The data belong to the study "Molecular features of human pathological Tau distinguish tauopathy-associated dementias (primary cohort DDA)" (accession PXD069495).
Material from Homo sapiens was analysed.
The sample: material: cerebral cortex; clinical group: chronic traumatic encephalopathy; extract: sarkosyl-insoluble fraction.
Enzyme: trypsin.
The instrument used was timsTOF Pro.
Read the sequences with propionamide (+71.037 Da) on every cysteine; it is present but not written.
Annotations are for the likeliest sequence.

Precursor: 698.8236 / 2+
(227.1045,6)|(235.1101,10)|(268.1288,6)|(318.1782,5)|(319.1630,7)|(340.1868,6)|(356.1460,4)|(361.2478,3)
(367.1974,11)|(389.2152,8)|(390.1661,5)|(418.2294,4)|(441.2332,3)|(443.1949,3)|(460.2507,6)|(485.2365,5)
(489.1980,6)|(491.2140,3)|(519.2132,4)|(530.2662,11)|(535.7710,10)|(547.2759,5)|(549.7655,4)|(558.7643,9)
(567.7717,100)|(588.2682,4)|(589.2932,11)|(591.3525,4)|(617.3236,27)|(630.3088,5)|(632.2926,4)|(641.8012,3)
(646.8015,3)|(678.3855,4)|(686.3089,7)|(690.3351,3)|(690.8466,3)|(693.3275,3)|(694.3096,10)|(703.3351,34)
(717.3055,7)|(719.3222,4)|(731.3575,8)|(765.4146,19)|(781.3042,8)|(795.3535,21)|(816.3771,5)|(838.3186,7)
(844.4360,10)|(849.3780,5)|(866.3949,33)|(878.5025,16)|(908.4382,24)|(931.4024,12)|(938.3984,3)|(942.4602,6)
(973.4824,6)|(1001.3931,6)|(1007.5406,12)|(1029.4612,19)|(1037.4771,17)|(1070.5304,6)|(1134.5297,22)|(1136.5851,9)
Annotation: y3 = 319.16 | y4 = 418.23 | y5 = 547.28 | y6 = 694.31 | y7 = 795.35 | y8 = 908.44 | y9 = 1037.48 | y10 = 1134.53 | y10^2 = 567.77 | b4 = 489.20 | b6 = 703.34 | y6-CH4SO = 630.31 | y7-CH4SO = 731.36 | y8-CH4SO = 844.44 | y9-CH4SO = 973.48 | y10-CH4SO = 1070.53 | y10-CH4SO^2 = 535.77 | y10-H2O^2 = 558.76 | y11-H2O^2 = 632.29 | a2 = 235.11 | PE internal = 227.10 | PEL internal = 340.19 | PELT internal = 441.23 | ELTM(+15.99) internal = 491.21 | PELTM(+15.99) internal = 588.27
Putative peptide: DFPELTM(+15.99)EVDGK
Reliability: 99%
Mods: oxidation on M7
Chemical formula: C60H93N13O23S
Calculated mass: 1395.6228 Da
Explained intensity: 52%
Cleavages seen: 8 of 11
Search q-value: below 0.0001
Protein: V-type proton ATPase catalytic subunit A (ATP6V1A, P38606)
Location: 290-301
Taxon: Homo sapiens
Measured neutral mass: 1395.633 Da
Residues whose order the peaks leave open: D1-F2, D10-K12